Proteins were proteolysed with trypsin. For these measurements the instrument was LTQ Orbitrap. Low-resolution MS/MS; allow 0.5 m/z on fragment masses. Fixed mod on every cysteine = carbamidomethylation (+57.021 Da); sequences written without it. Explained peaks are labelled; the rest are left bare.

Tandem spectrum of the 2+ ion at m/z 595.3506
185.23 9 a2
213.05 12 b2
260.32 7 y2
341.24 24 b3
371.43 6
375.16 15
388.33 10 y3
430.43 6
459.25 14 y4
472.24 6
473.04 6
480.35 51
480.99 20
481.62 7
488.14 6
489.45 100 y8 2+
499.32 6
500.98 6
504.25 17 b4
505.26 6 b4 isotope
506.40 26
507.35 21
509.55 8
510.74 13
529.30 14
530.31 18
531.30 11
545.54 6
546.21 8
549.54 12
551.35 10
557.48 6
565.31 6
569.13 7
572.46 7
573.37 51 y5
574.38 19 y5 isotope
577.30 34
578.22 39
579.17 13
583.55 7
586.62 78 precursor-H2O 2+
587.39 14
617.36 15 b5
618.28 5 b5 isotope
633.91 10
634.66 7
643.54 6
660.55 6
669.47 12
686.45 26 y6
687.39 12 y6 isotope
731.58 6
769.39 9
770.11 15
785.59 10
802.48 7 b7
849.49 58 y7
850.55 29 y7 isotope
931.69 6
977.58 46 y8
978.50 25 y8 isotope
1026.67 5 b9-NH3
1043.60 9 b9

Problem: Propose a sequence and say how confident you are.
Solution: VIQYLNAQLK (confidence 99%)

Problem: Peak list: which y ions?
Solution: y2, y3, y4, y5, y6, y7 and y8.

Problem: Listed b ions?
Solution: b2, b3, b4, b5, b7 and b9.

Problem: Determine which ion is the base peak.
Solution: Identity of m/z 489.45: y8 2+ - the last 8 residues (QYLNAQLK), charge 2+.

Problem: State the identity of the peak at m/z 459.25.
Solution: m/z 459.25 is y4: the last 4 residues (AQLK), charge 1+.